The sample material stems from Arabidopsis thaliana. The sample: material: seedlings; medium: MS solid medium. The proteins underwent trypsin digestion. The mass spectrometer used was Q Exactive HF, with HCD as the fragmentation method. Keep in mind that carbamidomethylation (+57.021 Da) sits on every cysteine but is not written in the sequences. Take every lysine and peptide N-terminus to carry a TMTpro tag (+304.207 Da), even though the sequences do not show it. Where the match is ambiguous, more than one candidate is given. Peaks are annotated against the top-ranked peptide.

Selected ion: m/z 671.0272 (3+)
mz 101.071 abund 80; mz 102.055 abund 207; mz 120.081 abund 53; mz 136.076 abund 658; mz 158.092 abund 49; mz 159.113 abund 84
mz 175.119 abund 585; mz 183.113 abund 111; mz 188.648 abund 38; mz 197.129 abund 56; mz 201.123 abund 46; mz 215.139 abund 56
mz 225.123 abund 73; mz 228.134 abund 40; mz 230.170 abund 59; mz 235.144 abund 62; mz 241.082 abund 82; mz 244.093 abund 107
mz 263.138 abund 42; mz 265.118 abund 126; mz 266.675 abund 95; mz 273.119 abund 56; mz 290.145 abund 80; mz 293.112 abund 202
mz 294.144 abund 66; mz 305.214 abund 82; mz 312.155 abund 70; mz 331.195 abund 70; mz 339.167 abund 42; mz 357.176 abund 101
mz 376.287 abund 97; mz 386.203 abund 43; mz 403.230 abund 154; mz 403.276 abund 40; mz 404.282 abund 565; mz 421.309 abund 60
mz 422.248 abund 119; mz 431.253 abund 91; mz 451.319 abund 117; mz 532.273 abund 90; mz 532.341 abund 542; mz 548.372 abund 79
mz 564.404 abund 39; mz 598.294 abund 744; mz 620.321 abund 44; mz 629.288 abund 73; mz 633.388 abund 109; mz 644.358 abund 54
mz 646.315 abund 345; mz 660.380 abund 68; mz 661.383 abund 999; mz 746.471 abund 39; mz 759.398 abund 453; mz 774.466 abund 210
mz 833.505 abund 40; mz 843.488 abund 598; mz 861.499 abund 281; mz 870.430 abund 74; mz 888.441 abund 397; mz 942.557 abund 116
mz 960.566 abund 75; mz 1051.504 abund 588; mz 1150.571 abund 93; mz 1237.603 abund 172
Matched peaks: 175.12: y1; 290.15: y2; 403.23: y3; 532.27: y4; 646.32: y5; 759.40: y6; 888.44: y7; 1051.50: y8; 1150.57: y9; 1237.60: y10; 404.28: b1; 532.34: b2; 661.38: b3; 774.47: b4; 861.50: b5; 960.57: b6; 158.09: y1-NH3; 273.12: y2-NH3; 386.20: y3-NH3; 629.29: y5-NH3; 870.43: y7-H2O; 644.36: b3-NH3; 843.49: b5-H2O; 942.56: b6-H2O; 376.29: a1; 633.39: a3; 746.47: a4; 833.51: a5; 183.11: int(LS-H2O); 201.12: int(LS); 228.13: int(IN); 235.14: int(VY-CO); 244.09: int(NE); 263.14: int(VY); 265.12: int(YE-CO); 293.11: int(YE); 339.17: int(EIN-H2O); 357.18: int(EIN); 101.07: imm Q; 102.06: imm E; 136.08: imm Y; 305.21: tag ion
Matches:
1) VQELSVYEINELDR: 99%
Modifications: only the fixed ones; Precursor mass error: +0.2 ppm; Cleavages seen: 13 of 13; Residues the ladder does not order: none